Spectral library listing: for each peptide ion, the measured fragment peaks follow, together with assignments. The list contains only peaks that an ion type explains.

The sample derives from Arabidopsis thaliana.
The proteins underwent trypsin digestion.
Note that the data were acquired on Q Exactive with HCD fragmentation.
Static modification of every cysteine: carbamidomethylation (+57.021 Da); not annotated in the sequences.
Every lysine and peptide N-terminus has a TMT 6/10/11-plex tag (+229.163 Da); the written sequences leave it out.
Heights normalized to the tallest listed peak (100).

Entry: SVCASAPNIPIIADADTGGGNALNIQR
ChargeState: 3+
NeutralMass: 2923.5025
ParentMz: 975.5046
mass: [805.407,1016.502,1129.586,212.103,734.368,999.533,1101.586,1100.580,211.144,1215.607,183.149,787.396,1401.669,1286.650,530.303,942.512,647.339,777.410,1472.715,324.227,303.176,175.119,716.358,643.390,230.170,325.186,510.294,885.489,576.303,714.427,988.507,184.108]
y: [100,55,54,34,34,31,29,27,27,22,21,18,17,16,15,15,14,13,13,10,10,9,9,9,9,9,8,8,7,6,6,5]
assignment: ["b6+","b8+","b9+","int PN","b5+","y10+","a9+","y11+","int IP","y12+","int IP-CO","b6-H2O+","y14+","y13+","y4+","y9+","b4+","a6+","y15+","int IPI","y2+","y1+","b5-H2O+","y5+","tag ion","int PNI","int PIIAD","y8+","b3+","y6+","a8+","int PN-CO"]
Reliability: 99%

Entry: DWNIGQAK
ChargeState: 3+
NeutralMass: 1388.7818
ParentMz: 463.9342
mass: [645.319,447.312,376.275,632.393,345.197,617.324,531.276,230.170,575.372,558.346,615.367,815.424,503.281,758.404,730.408,186.087,159.092,557.359]
y: [100,52,40,29,21,20,20,16,16,10,10,8,7,6,6,5,5,2]
assignment: ["b3+","y2+","y1+","y4+","b1+","a3+","b2+","tag ion","y3+","y3-NH3+","y4-NH3+","b5+","a2+","b4+","a4+","int GQ","imm. W","y3-H2O+"]
Reliability: 99%

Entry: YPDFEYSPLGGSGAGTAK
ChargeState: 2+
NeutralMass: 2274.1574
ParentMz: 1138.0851
mass: [230.170,393.233,1144.651,365.238,881.425,934.515,376.274,1231.684,1044.490,1131.512,1129.568,447.311,877.496,733.445,752.384,1129.062,489.196,820.469,1016.486,676.423,548.361,1103.524,213.087,1670.856,1113.511]
y: [100,72,61,41,36,33,28,26,22,21,19,19,18,14,12,11,11,9,9,9,8,7,7,7,6]
assignment: ["tag ion","b1+","y11+","a1+","b5+","y9+","y1+","y12+","b6+","b7+","precursor-NH3++","y2+","y8+","y6+","b4+","precursor-H2O++","int PDFE","y7+","a6+","y5+","y3+","a7+","int PD","y15+","b7-H2O+"]
Reliability: 99%

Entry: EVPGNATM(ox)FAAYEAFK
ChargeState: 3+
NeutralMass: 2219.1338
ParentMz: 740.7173
mass: [594.380,458.280,523.343,376.274,723.424,886.487,957.520,797.433,726.399,230.169,880.470,898.485,1045.519,120.080,612.357,1028.555,136.075,359.212,705.418,269.123,293.110,1175.635]
y: [100,96,86,85,74,74,69,66,52,44,40,38,38,35,26,24,24,19,14,12,12,10]
assignment: ["y3+","b2+","y2+","y1+","y4+","y5+","y6+","b6+","b5+","tag ion","b7-H2O+","b7+","b8+","imm. F","b4+","y7+","imm. Y","b1+","y4-H2O+","int PGN","int YE","y8+"]
Reliability: 99%

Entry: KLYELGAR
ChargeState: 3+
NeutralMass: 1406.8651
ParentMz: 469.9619
mass: [496.813,581.865,175.119,230.170,416.261,821.451,158.092,136.075,708.363,432.291,553.353,294.218,545.305,350.758,286.150,303.177]
y: [100,87,83,65,56,36,35,32,32,31,29,28,21,21,16,15]
assignment: ["b4++","b6++","y1+","tag ion","y4+","y7+","y1-NH3+","imm. Y","y6+","b3++","b5++","b1++","y5+","b2++","y3-NH3+","y3+"]
Reliability: 99%

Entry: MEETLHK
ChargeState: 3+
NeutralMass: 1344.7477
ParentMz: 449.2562
mass: [376.275,513.334,619.295,257.171,720.343,230.170,490.253,692.348,702.333,591.301,361.211,833.428,805.433,626.418,462.258,333.215,815.417,313.713,495.326,727.467]
y: [100,73,69,68,61,43,39,20,20,17,16,14,9,8,7,5,5,4,3,3]
assignment: ["y1+","y2+","b3+","y2++","b4+","tag ion","b2+","a4+","b4-H2O+","a3+","b1+","b5+","a5+","y3+","a2+","a1+","b5-H2O+","y3++","y2-H2O+","y4+"]
Reliability: 99%